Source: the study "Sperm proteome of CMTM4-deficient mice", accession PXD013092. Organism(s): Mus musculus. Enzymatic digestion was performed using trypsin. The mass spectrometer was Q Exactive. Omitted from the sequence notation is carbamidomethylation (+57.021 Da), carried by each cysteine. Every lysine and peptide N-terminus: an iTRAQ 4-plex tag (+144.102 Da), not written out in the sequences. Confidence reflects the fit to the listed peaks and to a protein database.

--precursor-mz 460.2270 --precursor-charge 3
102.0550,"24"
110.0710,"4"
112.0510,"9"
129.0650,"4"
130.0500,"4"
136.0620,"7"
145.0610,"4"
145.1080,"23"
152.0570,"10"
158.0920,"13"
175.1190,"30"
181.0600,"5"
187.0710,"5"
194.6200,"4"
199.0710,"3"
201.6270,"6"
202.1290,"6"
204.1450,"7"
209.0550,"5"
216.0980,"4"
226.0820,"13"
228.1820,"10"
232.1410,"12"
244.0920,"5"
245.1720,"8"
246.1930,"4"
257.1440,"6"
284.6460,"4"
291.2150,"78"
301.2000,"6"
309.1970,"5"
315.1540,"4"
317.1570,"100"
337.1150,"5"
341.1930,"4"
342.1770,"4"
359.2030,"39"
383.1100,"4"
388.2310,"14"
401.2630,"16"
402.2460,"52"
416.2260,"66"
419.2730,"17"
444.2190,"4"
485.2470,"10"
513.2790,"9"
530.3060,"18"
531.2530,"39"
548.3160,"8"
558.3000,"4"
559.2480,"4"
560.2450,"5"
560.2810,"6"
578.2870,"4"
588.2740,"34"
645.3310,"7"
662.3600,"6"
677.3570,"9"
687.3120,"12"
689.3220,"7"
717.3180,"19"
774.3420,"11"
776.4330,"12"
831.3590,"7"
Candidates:
#1 GDVN(+0.98)GENEQK | 0.99
Theoretical neutral mass: 1377.6616 Da; Precursor mass error: -1.7 ppm; Intensity explained: 65%; Bond coverage: 9 of 9; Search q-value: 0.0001; Source protein: Epididymal secretory glutathione peroxidase (Gpx5, P21765); Position in protein: 138-147
Ions assigned: 102.0550 -> immonium E, 145.1080 -> whole tag, 187.0710 -> GE internal, 201.6270 -> y2-NH3++, 202.1290 -> b1, 216.0980 -> EN-CO internal, 226.0820 -> EN-H2O internal, 244.0920 -> EN internal, 291.2150 -> y1, 317.1570 -> b2, 388.2310 -> a3, 401.2630 -> y2-H2O, 402.2460 -> y2-NH3, 416.2260 -> b3, 419.2730 -> y2, 530.3060 -> y3-H2O, 531.2530 -> b4, 548.3160 -> y3, 560.2810 -> a5, 588.2740 -> b5, 645.3310 -> y4-NH3, 662.3600 -> y4, 689.3220 -> a6, 717.3180 -> b6, 831.3590 -> b7